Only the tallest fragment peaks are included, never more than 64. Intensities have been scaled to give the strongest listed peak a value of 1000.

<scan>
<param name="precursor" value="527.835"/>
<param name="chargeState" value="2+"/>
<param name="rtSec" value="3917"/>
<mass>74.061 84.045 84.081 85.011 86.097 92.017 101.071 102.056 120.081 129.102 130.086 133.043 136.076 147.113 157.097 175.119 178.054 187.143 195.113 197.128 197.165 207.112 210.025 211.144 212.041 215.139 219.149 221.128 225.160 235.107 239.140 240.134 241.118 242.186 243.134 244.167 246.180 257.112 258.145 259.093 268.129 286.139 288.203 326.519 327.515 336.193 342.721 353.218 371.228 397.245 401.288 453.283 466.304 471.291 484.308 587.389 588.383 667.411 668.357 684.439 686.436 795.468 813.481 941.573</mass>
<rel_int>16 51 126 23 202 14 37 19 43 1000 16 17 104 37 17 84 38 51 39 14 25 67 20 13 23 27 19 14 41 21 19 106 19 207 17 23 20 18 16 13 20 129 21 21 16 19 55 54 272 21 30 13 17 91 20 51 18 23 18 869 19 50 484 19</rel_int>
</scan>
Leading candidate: LKEPSVLLR
Est. probability: 99%
Modified residues: none; Chemical formula: C48H87N13O13; Bond coverage: 7 of 8; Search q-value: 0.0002; Neutral mass: 1053.655 Da; Order taken from the database: S5-V6
Fragment ions:
y1 175.119
y2 288.203
y3 401.288
y5 587.389
y6 684.439
y6^2 342.721
y7 813.481
y8 941.573
y8^2 471.291
b2 242.186
b3 371.228
y6-NH3 667.411
y7-H2O 795.468
b2-NH3 225.160
b3-H2O 353.218
internal-KE-H2O 240.134
internal-KE 258.145
internal-PSVL 397.245
Imm-E-H2O 84.045
Imm-K-NH3 84.081
Imm-L/I 86.097
Imm-E 102.056

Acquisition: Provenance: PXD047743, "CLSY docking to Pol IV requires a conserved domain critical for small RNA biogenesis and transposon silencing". Species sampled: Arabidopsis thaliana. Sample details: material: flowers, immunoprecipitated. The peptides result from digestion with trypsin. Mass spectrometer: Q Exactive.